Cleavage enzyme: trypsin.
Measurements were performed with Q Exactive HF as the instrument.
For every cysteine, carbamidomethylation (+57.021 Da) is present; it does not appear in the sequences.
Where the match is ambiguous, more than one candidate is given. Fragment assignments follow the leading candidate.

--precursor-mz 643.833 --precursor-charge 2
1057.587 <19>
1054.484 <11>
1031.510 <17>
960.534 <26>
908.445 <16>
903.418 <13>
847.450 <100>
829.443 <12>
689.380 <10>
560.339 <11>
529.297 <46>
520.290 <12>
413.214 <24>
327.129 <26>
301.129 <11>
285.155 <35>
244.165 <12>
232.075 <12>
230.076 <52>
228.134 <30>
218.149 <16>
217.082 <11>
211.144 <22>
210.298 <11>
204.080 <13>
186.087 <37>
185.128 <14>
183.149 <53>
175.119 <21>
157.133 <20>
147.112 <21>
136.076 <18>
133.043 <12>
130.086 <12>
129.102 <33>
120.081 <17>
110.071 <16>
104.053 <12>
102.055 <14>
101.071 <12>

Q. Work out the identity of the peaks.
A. [(101.071, "Q immonium"), (102.055, "E immonium"), (129.102, "y1-H2O"), (130.086, "y1-NH3"), (147.112, "y1"), (157.133, "int. IA-CO"), (183.149, "int. PL-CO"), (185.128, "int. IA"), (211.144, "int. PL"), (218.149, "y2"), (230.076, "b2"), (327.129, "b3"), (520.290, "y10-H2O++"), (529.297, "y10++"), (560.339, "y5"), (689.380, "y6"), (829.443, "y8-H2O"), (847.450, "y8"), (960.534, "y9"), (1057.587, "y10")]

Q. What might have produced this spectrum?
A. DNPLGTETQIAK (0.99)

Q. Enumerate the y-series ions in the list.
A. y1, y2, y5, y6, y8, y9 and y10.

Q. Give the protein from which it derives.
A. Uncharacterized protein LOC116289804 (LOC116289804, A0A6P8HAH5, Actinia tenebrosa), residues 64 to 75 (shared; other genes: 1).